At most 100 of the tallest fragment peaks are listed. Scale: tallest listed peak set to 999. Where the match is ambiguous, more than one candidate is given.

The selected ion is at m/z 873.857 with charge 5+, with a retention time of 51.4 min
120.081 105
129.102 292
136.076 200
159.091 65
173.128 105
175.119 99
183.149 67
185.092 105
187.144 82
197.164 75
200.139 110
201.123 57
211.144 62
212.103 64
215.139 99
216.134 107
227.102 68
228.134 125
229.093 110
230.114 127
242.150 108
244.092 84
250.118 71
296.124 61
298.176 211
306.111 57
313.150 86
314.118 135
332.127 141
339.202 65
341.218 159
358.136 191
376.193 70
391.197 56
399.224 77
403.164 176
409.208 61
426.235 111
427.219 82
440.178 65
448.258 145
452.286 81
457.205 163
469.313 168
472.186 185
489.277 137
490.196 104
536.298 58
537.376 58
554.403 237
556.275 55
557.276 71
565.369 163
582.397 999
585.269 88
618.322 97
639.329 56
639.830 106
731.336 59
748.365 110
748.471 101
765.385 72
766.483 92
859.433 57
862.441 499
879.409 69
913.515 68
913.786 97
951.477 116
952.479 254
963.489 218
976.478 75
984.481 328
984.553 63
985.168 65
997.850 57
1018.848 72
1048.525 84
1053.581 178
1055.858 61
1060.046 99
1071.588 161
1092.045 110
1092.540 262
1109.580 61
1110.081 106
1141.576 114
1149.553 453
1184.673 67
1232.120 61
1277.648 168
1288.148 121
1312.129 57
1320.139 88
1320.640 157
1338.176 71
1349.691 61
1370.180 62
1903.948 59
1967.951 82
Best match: KLNLIPSM(+15.99)ASIQTTLVNNEVSKPLFDM(+15.99)AKGETPFEINSR
Certainty: 99%
Modifications: oxidation on M8 and oxidation on M27; Cleavages seen: 24 of 38; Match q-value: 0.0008; Protein's organism: Escherichia coli; Precursor neutral mass: 4364.249 Da; Order taken from the database: K1-L4, P6-S7, Q12-V16, N17-E19, P23-L24, F25-D26, M27-A28, N37-S38
Identified fragments: 175.119 [y1], 376.193 [y3], 489.277 [y4], 618.322 [y5], 765.385 [y6], 862.441 [y7], 963.489 [y8], 1092.540 [y9], 1149.553 [y10], 1277.648 [y11], 639.329 [y11++], 748.365 [y13++], 879.409 [y15++], 1967.951 [y17], 984.481 [y17++], 1048.525 [y18++], 1092.045 [y19++], 1141.576 [y20++], 1320.139 [y23++], 469.313 [b4], 582.397 [b5], 766.483 [b7], 913.515 [b8], 984.553 [b9], 1071.588 [b10], 536.298 [b10++], 1184.673 [b11], 1903.948 [y17-CH4SO], 952.479 [y17-CH4SO++], 1060.046 [y19-CH4SO++], 1109.580 [y20-CH4SO++], 1288.148 [y23-CH4SO++], 339.202 [b3-NH3], 452.286 [b4-NH3], 565.369 [b5-NH3], 748.471 [b7-H2O], 448.258 [b8-H2O++], 1053.581 [b10-H2O], 554.403 [a5], 173.128 [int(SI-CO)], 183.149 [int(IP-CO)], 185.092 [int(PS)], 187.144 [int(TL-CO)], 200.139 [int(AK)], 201.123 [int(SI)], 211.144 [int(IP)], 212.103 [int(QT-H2O)], 215.139 [int(TL)], 216.134 [int(SK)], 228.134 [int(LN)], 229.093 [int(NN)], 230.114 [int(QT)], 242.150 [int(IQ)], 244.092 [int(NE)], 298.176 [int(IPS)], 306.111 [int(SM(+15.99)A)], 314.118 [int(PSM(+15.99)-H2O)], 332.127 [int(PSM(+15.99))], 341.218 [int(LNL)], 358.136 [int(NNE)], 403.164 [int(PSM(+15.99)A)], 457.205 [int(VNNE)], 490.196 [int(PSM(+15.99)AS)], 120.081 [imm. F], 1110.081 [y20-CH4SO++ M+1], 1320.640 [y23++ M+1]

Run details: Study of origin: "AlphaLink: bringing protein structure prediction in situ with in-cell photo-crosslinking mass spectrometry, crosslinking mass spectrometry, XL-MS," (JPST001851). Sample source (organism): Escherichia coli. Sample conditions: run type: fraction series; strain: K12; material: cells; treatment: photo-leucine labelling and in-cell UV crosslinking; dose: 0.75 mM photo-leucine; time: 22 h growth; medium: M9 minimal medium with 0.2% glucose; extract: membrane fraction, crosslinked peptides enriched by SCX and SEC; fraction: SCX20_SEC6. The sample was digested using trypsin. Instrument | Orbitrap Fusion Lumos.